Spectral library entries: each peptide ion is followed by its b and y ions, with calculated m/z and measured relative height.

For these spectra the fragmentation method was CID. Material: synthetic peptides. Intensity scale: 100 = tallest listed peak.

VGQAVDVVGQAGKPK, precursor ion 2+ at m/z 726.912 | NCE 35
m/z:244.166, I:19, label:y2
m/z:285.156, I:10, label:b3
m/z:343.203, I:1, label:y7(2+)
m/z:356.193, I:15, label:b4
m/z:372.261, I:8, label:y3
m/z:429.282, I:12, label:y4
m/z:442.272, I:7, label:y9(2+)
m/z:455.261, I:13, label:b5
m/z:500.319, I:17, label:y5
m/z:549.319, I:4, label:y11(2+)
m/z:570.288, I:20, label:b6
m/z:584.838, I:28, label:y12(2+)
m/z:605.333, I:2, label:b13(2+)
m/z:628.378, I:9, label:y6
m/z:648.867, I:10, label:y13(2+)
m/z:653.859, I:4, label:b14(2+)
m/z:669.357, I:24, label:b7
m/z:677.378, I:23, label:y14(2+)
m/z:685.399, I:76, label:y7
m/z:768.425, I:14, label:b8
m/z:784.468, I:56, label:y8
m/z:825.446, I:3, label:b9
m/z:883.536, I:41, label:y9
m/z:953.505, I:11, label:b10
m/z:998.563, I:100, label:y10
m/z:1024.542, I:14, label:b11
m/z:1081.564, I:9, label:b12
m/z:1097.631, I:31, label:y11
m/z:1168.668, I:16, label:y12
m/z:1209.659, I:31, label:b13
m/z:1306.711, I:2, label:b14

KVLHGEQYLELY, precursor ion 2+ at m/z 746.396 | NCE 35
m/z:295.165, I:4, label:y2
m/z:478.314, I:4, label:b4
m/z:535.335, I:7, label:b5
m/z:599.317, I:32, label:b10(2+)
m/z:632.814, I:3, label:y10(2+)
m/z:655.859, I:100, label:b11(2+)
m/z:664.378, I:3, label:b6
m/z:792.436, I:3, label:b7
m/z:828.414, I:1, label:y6
m/z:955.500, I:4, label:b8
m/z:1068.584, I:10, label:b9
m/z:1151.537, I:3, label:y9
m/z:1197.626, I:12, label:b10

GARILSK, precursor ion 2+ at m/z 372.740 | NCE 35
m/z:129.066, I:89, label:b2
m/z:147.113, I:61, label:y1
m/z:230.660, I:3, label:y4(2+)
m/z:234.145, I:33, label:y2
m/z:256.171, I:3, label:b5(2+)
m/z:285.167, I:26, label:b3
m/z:299.687, I:17, label:b6(2+)
m/z:308.711, I:6, label:y5(2+)
m/z:344.229, I:40, label:y6(2+)
m/z:347.229, I:8, label:y3
m/z:398.251, I:11, label:b4
m/z:460.313, I:19, label:y4
m/z:511.335, I:100, label:b5
m/z:598.367, I:99, label:b6
m/z:616.414, I:75, label:y5

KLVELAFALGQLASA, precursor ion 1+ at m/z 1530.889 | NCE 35
m/z:470.297, I:4, label:b4
m/z:546.288, I:2, label:y6
m/z:583.381, I:8, label:b5
m/z:654.419, I:19, label:b6
m/z:730.409, I:4, label:y8
m/z:801.487, I:35, label:b7
m/z:872.524, I:54, label:b8
m/z:877.478, I:6, label:y9
m/z:948.515, I:4, label:y10
m/z:985.608, I:77, label:b9
m/z:1042.630, I:33, label:b10
m/z:1061.599, I:4, label:y11
m/z:1170.688, I:73, label:b11
m/z:1283.772, I:100, label:b12
m/z:1289.710, I:4, label:y13
m/z:1354.809, I:90, label:b13
m/z:1402.794, I:4, label:y14
m/z:1441.841, I:56, label:b14

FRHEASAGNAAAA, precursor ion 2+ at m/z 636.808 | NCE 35
m/z:304.177, I:2, label:b2
m/z:485.728, I:5, label:b9(2+)
m/z:521.247, I:23, label:b10(2+)
m/z:556.765, I:82, label:b11(2+)
m/z:570.278, I:6, label:b4
m/z:592.284, I:100, label:b12(2+)
m/z:703.337, I:2, label:y9
m/z:728.347, I:1, label:b6
m/z:799.385, I:4, label:b7
m/z:969.438, I:3, label:y11
m/z:970.449, I:3, label:b9
m/z:1041.486, I:3, label:b10
m/z:1112.523, I:2, label:b11